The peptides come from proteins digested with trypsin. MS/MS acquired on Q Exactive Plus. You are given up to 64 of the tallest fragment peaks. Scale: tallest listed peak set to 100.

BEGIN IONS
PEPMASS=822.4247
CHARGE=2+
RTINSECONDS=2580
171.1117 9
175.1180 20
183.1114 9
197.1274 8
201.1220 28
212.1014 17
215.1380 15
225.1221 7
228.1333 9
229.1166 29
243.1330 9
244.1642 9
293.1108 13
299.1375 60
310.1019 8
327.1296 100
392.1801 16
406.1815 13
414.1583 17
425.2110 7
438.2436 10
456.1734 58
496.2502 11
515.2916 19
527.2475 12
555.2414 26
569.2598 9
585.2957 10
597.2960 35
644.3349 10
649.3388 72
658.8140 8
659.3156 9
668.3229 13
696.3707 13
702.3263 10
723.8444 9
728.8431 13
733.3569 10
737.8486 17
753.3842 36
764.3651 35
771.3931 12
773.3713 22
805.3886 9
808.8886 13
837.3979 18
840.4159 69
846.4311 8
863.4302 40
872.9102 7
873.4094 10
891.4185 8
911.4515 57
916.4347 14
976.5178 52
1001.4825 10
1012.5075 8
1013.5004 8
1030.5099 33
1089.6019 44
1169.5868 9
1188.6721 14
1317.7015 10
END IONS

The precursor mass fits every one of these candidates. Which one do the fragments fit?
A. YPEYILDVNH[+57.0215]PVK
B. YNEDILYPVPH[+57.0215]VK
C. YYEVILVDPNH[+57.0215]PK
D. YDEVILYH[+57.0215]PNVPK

C

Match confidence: 90%
Annotated peaks: 327.13 -> b2 | 649.34 -> y5 | 299.14 -> a2 | 456.17 -> b3 | 976.52 -> y8 | 1089.60 -> y9 | 863.43 -> y7 | 764.37 -> y6 | 229.12 -> internal-EV | 201.12 -> internal-EV-CO | 555.24 -> b4 | 212.10 -> internal-PN | 392.18 -> internal-YEV | 1188.67 -> y10 | 293.11 -> internal-YE | 668.32 -> b5 | 406.18 -> internal-PNH[+57.0215] | 527.25 -> a4 | 1317.70 -> y11 | 438.24 -> y3 | 244.16 -> y2